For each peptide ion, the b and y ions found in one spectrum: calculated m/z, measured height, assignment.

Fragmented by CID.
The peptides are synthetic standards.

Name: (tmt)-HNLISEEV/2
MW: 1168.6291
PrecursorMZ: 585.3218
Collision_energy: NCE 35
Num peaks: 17
247.129 6 y2
354.224 6 b4^2+
367.229 5 b1
376.171 2 y3
397.740 5 b5^2+
462.261 23 b6^2+
463.203 10 y4
481.272 6 b2
526.782 100 b7^2+
576.288 33 y5
594.356 11 b3
689.372 4 y6
707.440 55 b4
794.472 10 b5
803.415 2 y7
923.515 23 b6
1052.557 1 b7

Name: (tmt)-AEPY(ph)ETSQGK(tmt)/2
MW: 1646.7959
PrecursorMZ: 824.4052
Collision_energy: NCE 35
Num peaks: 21
301.207 15 b1
376.276 12 y1
430.250 78 b2
433.297 12 y2
439.743 1 y6^2+
527.303 1 b3
561.356 10 y3
609.784 7 y8^2+
648.388 11 y4
674.305 4 y9^2+
749.435 23 y5
770.332 29 b4
878.478 6 y6
899.375 10 b5
1000.423 2 b6
1087.455 1 b7
1121.508 6 y7
1215.513 5 b8
1218.561 100 y8
1272.535 4 b9
1347.603 1 y9

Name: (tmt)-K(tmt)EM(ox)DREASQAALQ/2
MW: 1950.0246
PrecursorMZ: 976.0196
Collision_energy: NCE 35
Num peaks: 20
587.428 9 b1
632.342 1 b6^2+
667.861 2 b7^2+
688.362 5 y7
716.471 14 b2
775.406 11 b9^2+
810.924 27 b10^2+
817.405 2 y8
846.443 64 b11^2+
863.506 1 b3
902.985 100 b12^2+
978.533 2 b4
1088.533 3 y10
1134.634 1 b5
1235.568 5 y11
1263.677 2 b6
1334.714 3 b7
1364.611 2 y12
1549.804 1 b9
1691.879 1 b11

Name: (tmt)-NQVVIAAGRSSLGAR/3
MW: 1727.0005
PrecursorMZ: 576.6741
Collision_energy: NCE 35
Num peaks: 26
175.119 7 y1
246.156 2 y2
303.178 4 y3
344.213 7 b1
402.228 7 y8^2+
416.262 5 y4
437.746 7 y9^2+
472.272 30 b2
473.265 19 y10^2+
503.294 14 y5
529.807 7 y11^2+
569.848 16 b9^2+
590.326 28 y6
613.364 4 b10^2+
628.875 14 y13^2+
656.880 9 b11^2+
670.409 53 b4
692.905 25 y14^2+
713.422 18 b12^2+
741.933 39 b13^2+
777.452 100 b14^2+
783.493 16 b5
803.448 4 y8
854.530 9 b6
925.567 4 b7
982.588 2 b8

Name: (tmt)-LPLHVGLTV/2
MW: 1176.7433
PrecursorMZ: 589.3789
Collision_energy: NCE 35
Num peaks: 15
219.134 4 y2
343.254 7 b1
345.729 44 b4^2+
395.263 26 b5^2+
423.774 100 b6^2+
480.316 93 b7^2+
488.308 11 y5
530.839 59 b8^2+
553.391 24 b3
625.367 4 y6
690.450 45 b4
789.518 20 b5
835.504 8 y8
846.540 4 b6
959.624 3 b7

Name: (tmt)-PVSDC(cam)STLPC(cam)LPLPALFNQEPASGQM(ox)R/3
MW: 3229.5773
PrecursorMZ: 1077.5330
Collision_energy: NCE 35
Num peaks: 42
426.291 2 b2
507.234 4 y4
513.323 2 b3
567.254 1 y10^2+
594.266 8 y5
628.350 5 b4
640.788 3 y11^2+
665.304 2 y6
697.330 4 y12^2+
732.849 1 y13^2+
762.356 59 y7
781.375 64 y14^2+
788.381 4 b5
837.917 2 y15^2+
875.413 6 b6
886.443 46 y16^2+
891.399 17 y8
942.985 20 y17^2+
976.461 21 b7
1019.457 10 y9
1023.001 4 y18^2+
1089.545 100 b8
1128.069 5 y20^2+
1133.500 18 y10
1178.593 3 y21^2+
1186.598 2 b9
1222.109 3 y22^2+
1280.569 14 y11
1302.124 1 y23^2+
1346.628 8 b10
1359.638 1 y24^2+
1393.653 6 y12
1403.154 2 y25^2+
1452.688 1 y26^2+
1459.712 26 b11
1464.690 1 y13
1561.743 26 y14
1669.849 24 b13
1674.827 1 y15
1771.880 10 y16
1837.939 2 b15
1951.023 1 b16